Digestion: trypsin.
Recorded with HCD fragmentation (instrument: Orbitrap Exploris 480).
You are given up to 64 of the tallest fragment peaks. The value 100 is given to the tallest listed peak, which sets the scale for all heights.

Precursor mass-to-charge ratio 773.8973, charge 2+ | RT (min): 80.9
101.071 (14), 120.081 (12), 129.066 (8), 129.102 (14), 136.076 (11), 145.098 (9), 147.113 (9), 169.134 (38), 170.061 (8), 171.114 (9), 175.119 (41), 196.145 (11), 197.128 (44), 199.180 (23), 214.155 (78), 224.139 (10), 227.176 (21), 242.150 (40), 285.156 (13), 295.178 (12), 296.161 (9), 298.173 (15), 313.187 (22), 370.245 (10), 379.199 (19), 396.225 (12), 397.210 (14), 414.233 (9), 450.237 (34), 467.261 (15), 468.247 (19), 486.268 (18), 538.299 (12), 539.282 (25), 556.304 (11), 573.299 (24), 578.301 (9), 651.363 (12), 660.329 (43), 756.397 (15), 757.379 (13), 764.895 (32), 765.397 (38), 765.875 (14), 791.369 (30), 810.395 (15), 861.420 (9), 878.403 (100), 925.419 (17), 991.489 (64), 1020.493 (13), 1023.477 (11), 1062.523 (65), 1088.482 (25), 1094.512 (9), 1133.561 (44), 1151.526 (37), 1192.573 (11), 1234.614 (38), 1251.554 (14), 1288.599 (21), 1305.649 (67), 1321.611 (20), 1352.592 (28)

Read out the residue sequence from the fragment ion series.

The neutral mass of the precursor (m/z 773.8973, 2+) is 1545.780 Da.

Reading the y ions from the C-terminus, with water plus a proton (19.018) as the start:
y1 175.119: +156.101 = R
y? 486.268: +311.149 = a stretch that the mass alone does not identify
y? 573.299: +87.031 = S
y? 660.329: +87.030 = S
y? 791.369: +131.040 = M
y? 878.403: +87.034 = S
y? 991.489: +113.086 = L/I
y? 1062.523: +71.034 = A
y? 1133.561: +71.038 = A
y? 1234.614: +101.053 = T
y? 1305.649: +71.035 = A
Gap between the last y ion and the whole peptide (MH+): 241.14 = tentatively L/I + Q, order unknown

Reading the b ions from the N-terminus, with a proton (1.007) as the start:
b2 242.150: +241.143 = tentatively L/I + Q, order unknown
b3 313.187: +71.037 = A
b4 414.233: +101.046 = T
b6 556.304: +142.071 = a mass that would fit A + A

What the steps support is [gap 241.143]ATAALSMSS[gap 311.149]R; they leave the rest open. Read L as L or I.

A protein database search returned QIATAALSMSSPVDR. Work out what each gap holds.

QI weighs 241.143, for the gap of 241.143.
PVD weighs 311.148, for the gap of 311.149.
Whole peptide: calculated 1545.782 Da, measured 1545.780.

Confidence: almost certain, 99%
Fragment ions: 175.119 is y1 | 486.268 is y4 | 573.299 is y5 | 660.329 is y6 | 791.369 is y7 | 878.403 is y8 | 991.489 is y9 | 1062.523 is y10 | 1133.561 is y11 | 1234.614 is y12 | 1305.649 is y13 | 242.150 is b2 | 313.187 is b3 | 414.233 is b4 | 556.304 is b6 | 224.139 is b2-H2O | 295.178 is b3-H2O | 296.161 is b3-NH3 | 396.225 is b4-H2O | 397.210 is b4-NH3 | 467.261 is b5-H2O | 468.247 is b5-NH3 | 538.299 is b6-H2O | 539.282 is b6-NH3 | 101.071 is a1 | 214.155 is a2 | 764.895 is precursor-H2O++ | 169.134 is int(PV-CO) | 197.128 is int(PV) | 765.397 is precursor-H2O++ 13C